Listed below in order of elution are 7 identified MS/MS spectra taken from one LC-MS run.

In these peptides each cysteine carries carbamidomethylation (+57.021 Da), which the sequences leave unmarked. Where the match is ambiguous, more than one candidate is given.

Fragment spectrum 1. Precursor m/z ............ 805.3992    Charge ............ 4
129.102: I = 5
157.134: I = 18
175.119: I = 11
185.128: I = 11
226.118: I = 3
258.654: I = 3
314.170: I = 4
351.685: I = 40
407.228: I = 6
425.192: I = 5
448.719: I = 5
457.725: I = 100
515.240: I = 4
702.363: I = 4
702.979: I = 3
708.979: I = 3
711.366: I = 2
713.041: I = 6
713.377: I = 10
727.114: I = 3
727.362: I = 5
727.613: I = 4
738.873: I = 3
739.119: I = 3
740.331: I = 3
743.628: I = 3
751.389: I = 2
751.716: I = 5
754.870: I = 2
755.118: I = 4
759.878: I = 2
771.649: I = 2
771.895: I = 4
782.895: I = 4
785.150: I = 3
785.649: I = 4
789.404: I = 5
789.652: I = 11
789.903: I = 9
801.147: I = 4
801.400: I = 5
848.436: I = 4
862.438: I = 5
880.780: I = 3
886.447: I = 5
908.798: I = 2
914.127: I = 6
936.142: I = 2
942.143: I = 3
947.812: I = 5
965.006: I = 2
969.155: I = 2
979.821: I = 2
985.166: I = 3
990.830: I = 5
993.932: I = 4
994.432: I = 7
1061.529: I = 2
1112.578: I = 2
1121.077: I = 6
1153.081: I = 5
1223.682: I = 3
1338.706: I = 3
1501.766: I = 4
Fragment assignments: y1 175.119, y4^2+ 258.654, y6 702.363, y6^2+ 351.685, y8^2+ 457.725, y9^2+ 515.240, y15^2+ 862.438, y19^3+ 713.041, y20^3+ 751.389, y22^3+ 848.436, y23^3+ 886.447, y25^4+ 727.114, b2 185.128, b3 314.170, b20^2+ 1153.081, b21^3+ 801.400, y8-18^2+ 448.719, a2 157.134, precursor-64^4+ 789.404, precursor-17^4+ 801.147, y19^3+ isotope 713.377, y25^4+ isotope 727.362, y25^4+ 2nd isotope 727.613, precursor-64^4+ isotope 789.652, precursor-64^4+ 2nd isotope 789.903
Assignment: ALETM(+15.99)NKYDLSGRPLNIKEDPDGENARR
ID confidence: 90%
Also possible: nothing close
PTMs: oxidation on M5; Error: -3.4 ppm; Cleavages seen: 13 of 27; Stretches of unproven order: A1-L2, T4-M5, K7-Y8, L10-R13, P14-E19, G23-E24, N25-R27

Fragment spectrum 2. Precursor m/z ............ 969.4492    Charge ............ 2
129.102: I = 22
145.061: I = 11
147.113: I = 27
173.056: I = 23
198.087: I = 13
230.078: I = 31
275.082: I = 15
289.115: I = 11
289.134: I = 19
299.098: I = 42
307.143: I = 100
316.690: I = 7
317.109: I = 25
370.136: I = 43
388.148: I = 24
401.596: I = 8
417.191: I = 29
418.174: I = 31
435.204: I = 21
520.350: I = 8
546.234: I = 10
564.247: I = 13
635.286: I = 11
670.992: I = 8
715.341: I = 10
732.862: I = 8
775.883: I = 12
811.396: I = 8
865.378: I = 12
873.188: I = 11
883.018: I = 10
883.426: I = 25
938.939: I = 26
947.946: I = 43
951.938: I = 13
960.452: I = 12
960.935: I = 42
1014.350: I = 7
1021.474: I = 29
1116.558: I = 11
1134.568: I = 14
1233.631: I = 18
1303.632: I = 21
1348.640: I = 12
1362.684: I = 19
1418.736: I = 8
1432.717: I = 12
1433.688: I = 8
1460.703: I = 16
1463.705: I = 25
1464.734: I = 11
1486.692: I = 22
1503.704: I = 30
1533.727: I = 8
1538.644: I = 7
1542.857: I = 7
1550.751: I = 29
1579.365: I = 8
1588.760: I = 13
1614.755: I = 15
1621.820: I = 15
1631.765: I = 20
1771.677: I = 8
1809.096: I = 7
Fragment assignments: y1 147.113, y2 307.143, y3 435.204, y4 564.247, y5 635.286, y7 865.378, y8 1021.474, y9 1134.568, y10 1233.631, y11 1362.684, y12 1463.705, y13 1550.751, y13^2+ 775.883, y14^2+ 811.396, y16^2+ 883.426, b1 173.056, b2 230.078, b3 317.109, b4 388.148, b12 1303.632, b14 1503.704, b15 1631.765, y1-18 129.102, y2-18 289.134, y3-18 417.191, y3-17 418.174, y4-18 546.234, y9-18 1116.558, y13-17 1533.727, b3-18 299.098, b4-18 370.136, b14-17 1486.692, b15-17 1614.755, a1 145.061, a3 289.115, precursor-18^2+ 960.452, precursor-17^2+ 960.935
Assignment: (+43.01)-EGSASTEVLRTEAEQCK
ID confidence: 99%
Also possible: nothing close
PTMs: carbamylation on the N-terminus; Error: +2.2 ppm; Cleavages seen: 15 of 16; Stretches of unproven order: T11-E12

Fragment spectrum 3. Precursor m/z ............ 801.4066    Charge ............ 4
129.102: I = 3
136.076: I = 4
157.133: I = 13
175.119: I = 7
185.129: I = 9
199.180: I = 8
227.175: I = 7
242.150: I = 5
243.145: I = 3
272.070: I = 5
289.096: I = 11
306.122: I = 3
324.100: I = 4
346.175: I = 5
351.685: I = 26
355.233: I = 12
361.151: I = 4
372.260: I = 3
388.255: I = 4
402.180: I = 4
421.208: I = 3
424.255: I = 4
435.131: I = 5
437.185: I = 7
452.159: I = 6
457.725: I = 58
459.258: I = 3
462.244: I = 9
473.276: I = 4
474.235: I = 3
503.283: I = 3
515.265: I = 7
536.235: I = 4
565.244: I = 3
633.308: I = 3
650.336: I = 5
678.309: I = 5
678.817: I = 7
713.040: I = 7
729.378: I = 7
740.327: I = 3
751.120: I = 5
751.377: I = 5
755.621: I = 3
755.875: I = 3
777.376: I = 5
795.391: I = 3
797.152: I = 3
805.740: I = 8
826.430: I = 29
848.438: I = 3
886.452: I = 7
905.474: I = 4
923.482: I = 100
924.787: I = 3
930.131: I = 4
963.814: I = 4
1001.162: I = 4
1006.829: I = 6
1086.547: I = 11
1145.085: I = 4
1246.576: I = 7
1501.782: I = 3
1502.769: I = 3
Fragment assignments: y1 175.119, y6^2+ 351.685, y8^2+ 457.725, y19^3+ 713.040, y21^3+ 805.740, y22^3+ 848.438, y23^3+ 886.452, y24^3+ 930.131, y25^3+ 963.814, y26^3+ 1006.829, b2 185.129, b20^2+ 1145.085, a2 157.133, precursor-17^4+ 797.152, imm(Y) 136.076
Assignment: ALETMNKYDLSGRPLNIKEDPDGENARR
ID confidence: 90%
Also possible: nothing close
PTMs: none; Error: +4.2 ppm; Cleavages seen: 10 of 27; Stretches of unproven order: A1-L2, Y8-D9, L10-D20, P21-D22, G23-R27

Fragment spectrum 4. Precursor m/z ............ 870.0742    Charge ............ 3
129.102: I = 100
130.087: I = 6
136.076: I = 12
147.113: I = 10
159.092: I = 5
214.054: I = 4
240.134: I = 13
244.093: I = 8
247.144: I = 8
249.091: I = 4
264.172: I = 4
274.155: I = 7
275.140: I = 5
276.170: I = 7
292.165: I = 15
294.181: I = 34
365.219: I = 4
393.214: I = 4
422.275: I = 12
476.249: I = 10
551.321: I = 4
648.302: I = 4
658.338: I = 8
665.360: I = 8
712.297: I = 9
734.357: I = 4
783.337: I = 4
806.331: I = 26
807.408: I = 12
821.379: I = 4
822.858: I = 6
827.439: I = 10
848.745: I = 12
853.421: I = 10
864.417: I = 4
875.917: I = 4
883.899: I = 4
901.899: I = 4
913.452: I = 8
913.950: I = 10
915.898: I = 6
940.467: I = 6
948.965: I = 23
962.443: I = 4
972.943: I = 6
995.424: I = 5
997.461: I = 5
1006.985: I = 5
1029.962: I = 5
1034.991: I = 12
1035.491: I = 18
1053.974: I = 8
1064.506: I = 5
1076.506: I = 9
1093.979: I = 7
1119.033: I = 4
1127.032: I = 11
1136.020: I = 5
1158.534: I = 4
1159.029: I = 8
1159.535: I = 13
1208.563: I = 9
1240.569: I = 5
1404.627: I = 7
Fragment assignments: y1 147.113, y2 294.181, y3 422.275, y4 551.321, y5 665.360, y12^2+ 807.408, y14^2+ 913.452, y15^2+ 948.965, y17^2+ 1034.991, y19^2+ 1159.029, y20^2+ 1240.569, b2 292.165, b3 393.214, b6 712.297, b7 783.337, b9 995.424, b14^2+ 822.858, b15^2+ 915.898, b18^2+ 1093.979, y1-18 129.102, y1-17 130.087, y2-18 276.170, y15-17^2+ 940.467, y16-18^2+ 997.461, y19-64^2+ 1127.032, y20-64^2+ 1208.563, b2-18 274.155, b2-17 275.140, b4-64 476.249, b6-64 648.302, a2 264.172, a3 365.219, precursor-64^3+ 848.745, NE internal 244.093, TM(+15.99) internal 249.091, imm(Y) 136.076, imm(W) 159.092, y14^2+ isotope 913.950, y17^2+ isotope 1035.491, y19^2+ isotope 1159.535
Assignment: KYTM(+15.99)GDAPDYDRSQWLNEKFK
ID confidence: 99%
Also possible: nothing close
PTMs: oxidation on M4; Error: -2.2 ppm; Cleavages seen: 14 of 20; Stretches of unproven order: G5-D6, P8-D9, Y10-Q14

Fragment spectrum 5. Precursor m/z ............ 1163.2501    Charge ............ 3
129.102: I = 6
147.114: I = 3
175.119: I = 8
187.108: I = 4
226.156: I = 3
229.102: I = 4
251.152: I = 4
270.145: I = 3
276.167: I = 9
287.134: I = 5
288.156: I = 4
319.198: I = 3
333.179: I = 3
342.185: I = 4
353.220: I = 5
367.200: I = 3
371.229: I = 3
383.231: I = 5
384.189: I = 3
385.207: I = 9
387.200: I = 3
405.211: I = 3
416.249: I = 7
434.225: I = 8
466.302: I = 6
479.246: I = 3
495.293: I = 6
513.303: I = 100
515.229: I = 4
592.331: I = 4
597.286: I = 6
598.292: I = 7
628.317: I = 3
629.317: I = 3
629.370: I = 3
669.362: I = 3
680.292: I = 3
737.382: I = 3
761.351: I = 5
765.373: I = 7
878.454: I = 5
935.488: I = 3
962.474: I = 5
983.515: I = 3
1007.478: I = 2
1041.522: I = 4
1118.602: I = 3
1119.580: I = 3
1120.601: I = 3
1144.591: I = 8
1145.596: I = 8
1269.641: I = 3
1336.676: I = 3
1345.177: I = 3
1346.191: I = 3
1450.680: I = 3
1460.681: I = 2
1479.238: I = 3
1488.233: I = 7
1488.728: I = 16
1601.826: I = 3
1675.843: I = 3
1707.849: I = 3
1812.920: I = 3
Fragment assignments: y1 147.114, y3 319.198, y4 416.249, y5 513.303, y9 1007.478, y14 1450.680, y16 1675.843, b3 287.134, b4 384.189, b5 515.229, b6 628.317, b7 765.373, b8 878.454, b9 1041.522, b11 1269.641, b16 1812.920, b27^2+ 1488.233, y1-18 129.102, y5-18 495.293, b27-18^2+ 1479.238, a7 737.382, VS internal 187.108, KP internal 226.156, PM internal 229.102, IH internal 251.152, PTA internal 270.145, TVS internal 288.156, PMI internal 342.185, PPTA internal 367.200, PMIH internal 479.246, PMIHI internal 592.331, b27^2+ isotope 1488.728
Assignment: TGQPMIHIYLDKETGKPKGDATVSYEDPPTAK
ID confidence: 90%
Also possible: nothing close
PTMs: none; Error: -1.6 ppm; Cleavages seen: 15 of 31; Stretches of unproven order: T1-Q3, L10-D11, K12-K16, P17-K18, G19-V23, S24-D27, T30-A31

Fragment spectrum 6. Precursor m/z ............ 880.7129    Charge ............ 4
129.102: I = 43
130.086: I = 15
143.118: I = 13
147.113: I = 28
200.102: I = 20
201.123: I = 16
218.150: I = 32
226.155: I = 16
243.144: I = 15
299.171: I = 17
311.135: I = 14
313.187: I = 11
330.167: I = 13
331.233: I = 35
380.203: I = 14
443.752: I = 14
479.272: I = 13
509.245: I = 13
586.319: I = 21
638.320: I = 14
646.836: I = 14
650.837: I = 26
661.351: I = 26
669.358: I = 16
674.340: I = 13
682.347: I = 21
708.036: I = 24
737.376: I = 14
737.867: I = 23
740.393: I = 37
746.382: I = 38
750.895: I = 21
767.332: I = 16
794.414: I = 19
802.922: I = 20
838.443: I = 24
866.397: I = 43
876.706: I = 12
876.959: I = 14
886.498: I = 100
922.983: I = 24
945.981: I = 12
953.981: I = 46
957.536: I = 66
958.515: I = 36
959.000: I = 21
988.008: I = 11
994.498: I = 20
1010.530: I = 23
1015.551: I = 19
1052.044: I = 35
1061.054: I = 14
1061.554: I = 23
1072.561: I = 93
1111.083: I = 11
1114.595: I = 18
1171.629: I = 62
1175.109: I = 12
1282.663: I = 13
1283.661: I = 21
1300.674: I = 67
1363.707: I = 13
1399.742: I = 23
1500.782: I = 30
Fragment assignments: y1 147.113, y2 218.150, y3 331.233, y6 661.351, y8 886.498, y8^2+ 443.752, y9 957.536, y9^2+ 479.272, y10 1072.561, y11 1171.629, y11^2+ 586.319, y12 1300.674, y12^2+ 650.837, y13 1399.742, y14 1500.782, y14^2+ 750.895, y18^2+ 922.983, y19^2+ 958.515, y22^2+ 1114.595, b2 243.144, b3 380.203, b4 509.245, b6 767.332, b7 866.397, b8 994.498, b11^2+ 646.836, b12 1363.707, b12^2+ 682.347, b13^2+ 746.382, b14^2+ 802.922, b15^2+ 838.443, b18^2+ 953.981, b19^2+ 1010.530, b20^2+ 1061.054, b22^2+ 1175.109, y1-18 129.102, y1-17 130.086, y2-17 201.123, y12-18 1282.663, y12-17 1283.661, b5-17^2+ 311.135, b11-17^2+ 638.320, b13-18^2+ 737.376, b13-17^2+ 737.867, b14-17^2+ 794.414, b20-18^2+ 1052.044, QA internal 200.102, PK internal 226.155, GLQ internal 299.171, LQA internal 313.187, TVE internal 330.167, PKSQDL internal 669.358, b20^2+ isotope 1061.554
Assignment: KNHEEEVKGLQAQIASSGLTVEVDAPKSQDLAK
ID confidence: 99%
Also possible: nothing close
PTMs: none; Error: +0.2 ppm; Cleavages seen: 23 of 32; Stretches of unproven order: K1-N2, G9-Q11, S16-G18, P26-K27, S28-D30

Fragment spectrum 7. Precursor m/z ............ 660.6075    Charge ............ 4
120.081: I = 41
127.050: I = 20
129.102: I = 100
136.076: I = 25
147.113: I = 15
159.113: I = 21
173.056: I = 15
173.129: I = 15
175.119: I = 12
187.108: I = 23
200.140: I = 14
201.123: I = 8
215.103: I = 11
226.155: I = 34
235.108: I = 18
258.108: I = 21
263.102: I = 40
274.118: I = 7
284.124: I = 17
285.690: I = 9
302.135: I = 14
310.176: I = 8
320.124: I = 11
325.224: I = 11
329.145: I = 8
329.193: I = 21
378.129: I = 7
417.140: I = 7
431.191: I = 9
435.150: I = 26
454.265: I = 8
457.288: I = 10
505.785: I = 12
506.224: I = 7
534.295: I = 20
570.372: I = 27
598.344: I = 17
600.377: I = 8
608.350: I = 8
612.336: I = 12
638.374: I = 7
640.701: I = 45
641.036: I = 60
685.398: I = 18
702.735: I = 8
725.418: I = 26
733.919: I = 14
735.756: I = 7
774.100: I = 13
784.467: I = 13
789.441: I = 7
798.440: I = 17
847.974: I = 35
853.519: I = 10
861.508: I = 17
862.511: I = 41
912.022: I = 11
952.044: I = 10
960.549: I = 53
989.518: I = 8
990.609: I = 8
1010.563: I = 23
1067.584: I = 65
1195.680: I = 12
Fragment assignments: y1 175.119, y3 329.193, y4 457.288, y5 570.372, y5^2+ 285.690, y6 685.398, y7 784.467, y9 1010.563, y9^2+ 505.785, y10 1067.584, y10^2+ 534.295, y11 1195.680, y11^2+ 598.344, y14^2+ 733.919, y15^2+ 798.440, y16^2+ 847.974, y17^2+ 912.022, y17^3+ 608.350, y18^2+ 960.549, y18^3+ 640.701, y20^3+ 702.735, y21^3+ 735.756, y22^3+ 774.100, b2 173.056, b3 320.124, b4 435.150, y15-18^2+ 789.441, y18-17^2+ 952.044, b4-18 417.140, VS-28 internal 159.113, VS internal 187.108, DV internal 215.103, PK internal 226.155, DF-28 internal 235.108, DF internal 263.102, GPE internal 284.124, DVS internal 302.135, VPK internal 325.224, DFD internal 378.129, PKVE internal 454.265, PKVEGT internal 612.336, imm(F) 120.081, y18^3+ isotope 641.036
Assignment: GDFDVSVPKVEGTLKGPEVDLKGPR
ID confidence: 99%
Also possible: nothing close
PTMs: none; Error: +1.6 ppm; Cleavages seen: 18 of 24; Stretches of unproven order: G1-D2, S6-V7, G12-L14, P17-E18, G23-P24

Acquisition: Species sampled: Homo sapiens. The sample: clinical group: histologically normal; time: fetal; material: ovary; extract: basic reversed-phase peptide fractionation; method: basic reversed-phase fractionation, LTQ Orbitrap Elite; fraction: 11. The proteins had been digested by trypsin. Fragmentation: HCD.